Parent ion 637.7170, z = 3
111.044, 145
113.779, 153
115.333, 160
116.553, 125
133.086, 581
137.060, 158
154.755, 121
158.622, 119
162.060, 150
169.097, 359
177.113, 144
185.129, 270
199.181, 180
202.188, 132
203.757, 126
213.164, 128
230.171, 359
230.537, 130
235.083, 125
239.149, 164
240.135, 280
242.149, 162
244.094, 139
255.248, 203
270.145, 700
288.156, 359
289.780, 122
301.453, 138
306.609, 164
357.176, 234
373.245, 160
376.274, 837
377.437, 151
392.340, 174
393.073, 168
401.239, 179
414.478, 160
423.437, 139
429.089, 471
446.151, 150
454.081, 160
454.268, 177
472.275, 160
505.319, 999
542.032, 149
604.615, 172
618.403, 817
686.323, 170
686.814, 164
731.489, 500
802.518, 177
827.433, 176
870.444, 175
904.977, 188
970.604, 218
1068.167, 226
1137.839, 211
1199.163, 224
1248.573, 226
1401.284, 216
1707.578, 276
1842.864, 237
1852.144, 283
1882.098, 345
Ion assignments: y1 +K[TMT6plex] 376.274; y2 +E 505.319; y3 +L 618.403; y4 +L 731.489; y5 +A 802.518; y7 +PA 970.604; b3 +SSL 288.156; b4 +L 401.239; b5 +A 472.275; b3-H2O 270.145; b5-H2O 454.268; a4 373.245; int PAA 240.135; int LQD 357.176; intact tag 230.171
Peptide: SSLLAILQDPAALLEK[TMT6plex], probability 99%
Molecular formula: C84[13C]4H152N19[15N]O26; Error: +0.0 ppm; Cleavages seen: 9 of 15; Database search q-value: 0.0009; Residues the ladder does not order: S1-L3, I6-D9, P10-A11

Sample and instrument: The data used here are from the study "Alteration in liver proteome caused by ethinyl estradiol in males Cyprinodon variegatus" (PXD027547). The sample material stems from Cyprinodon variegatus. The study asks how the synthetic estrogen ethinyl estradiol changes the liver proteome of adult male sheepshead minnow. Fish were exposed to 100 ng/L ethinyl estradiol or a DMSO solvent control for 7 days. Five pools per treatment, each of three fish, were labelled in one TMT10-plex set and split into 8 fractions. Experimental condition: run type: fraction series; material: liver; sex: male; TMT mix: 5 ethinyl estradiol 100 ng/L pools and 5 solvent control (DMSO) pools; time: 7 days exposure. Protease used: trypsin. The instrument in this experiment was LTQ Orbitrap Elite.